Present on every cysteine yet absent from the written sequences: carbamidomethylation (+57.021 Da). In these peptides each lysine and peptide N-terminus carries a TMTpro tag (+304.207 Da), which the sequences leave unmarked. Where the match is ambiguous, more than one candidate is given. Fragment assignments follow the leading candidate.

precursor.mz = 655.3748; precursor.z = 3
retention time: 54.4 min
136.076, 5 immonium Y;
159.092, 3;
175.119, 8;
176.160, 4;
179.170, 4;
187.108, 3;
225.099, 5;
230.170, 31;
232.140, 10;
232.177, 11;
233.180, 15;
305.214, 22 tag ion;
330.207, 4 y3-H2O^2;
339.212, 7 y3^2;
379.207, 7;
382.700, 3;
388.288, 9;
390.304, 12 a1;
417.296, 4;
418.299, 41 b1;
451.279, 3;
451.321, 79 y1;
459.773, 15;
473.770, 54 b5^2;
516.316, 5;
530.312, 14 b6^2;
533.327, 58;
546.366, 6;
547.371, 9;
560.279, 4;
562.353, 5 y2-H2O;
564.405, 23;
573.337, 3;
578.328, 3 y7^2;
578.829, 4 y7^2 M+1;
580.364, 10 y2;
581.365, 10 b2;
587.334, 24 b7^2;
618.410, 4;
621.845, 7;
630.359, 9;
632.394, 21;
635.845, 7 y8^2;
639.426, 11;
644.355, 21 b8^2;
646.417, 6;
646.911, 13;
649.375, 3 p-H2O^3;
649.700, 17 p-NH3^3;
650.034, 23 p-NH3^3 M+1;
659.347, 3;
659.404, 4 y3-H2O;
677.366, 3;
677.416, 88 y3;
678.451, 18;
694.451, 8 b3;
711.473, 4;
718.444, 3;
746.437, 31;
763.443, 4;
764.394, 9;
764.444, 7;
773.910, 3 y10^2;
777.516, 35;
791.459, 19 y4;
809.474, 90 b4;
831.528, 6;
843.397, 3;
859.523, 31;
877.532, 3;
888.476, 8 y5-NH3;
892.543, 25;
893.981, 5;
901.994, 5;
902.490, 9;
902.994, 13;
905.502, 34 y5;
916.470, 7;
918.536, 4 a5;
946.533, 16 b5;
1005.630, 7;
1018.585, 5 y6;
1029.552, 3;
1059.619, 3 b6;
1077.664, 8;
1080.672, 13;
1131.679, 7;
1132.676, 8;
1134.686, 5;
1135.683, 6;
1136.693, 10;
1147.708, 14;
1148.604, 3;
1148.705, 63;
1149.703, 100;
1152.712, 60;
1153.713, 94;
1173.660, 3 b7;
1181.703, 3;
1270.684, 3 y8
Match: IYLDHLNNPEK - 99%
PTMs: only the fixed ones; Calculated monoisotopic mass: 1963.1024 Da; Error: +0.1 ppm; Explained intensity: 41%; Protein match: WD repeat-containing protein 19 (Wdr19, Q3UGF1); Protein positions: 930-940; Taxon: Mus musculus; Precursor neutral mass: 1963.103 Da; Residues whose order the peaks leave open: none

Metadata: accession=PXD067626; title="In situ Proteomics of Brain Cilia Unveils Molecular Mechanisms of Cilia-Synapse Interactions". Origin (species): Mus musculus. Conditions of this sample: extract: streptavidin-enriched biotinylated proteins; fraction: fraction 7. The peptides come from proteins digested with trypsin. Peptides were fragmented with HCD.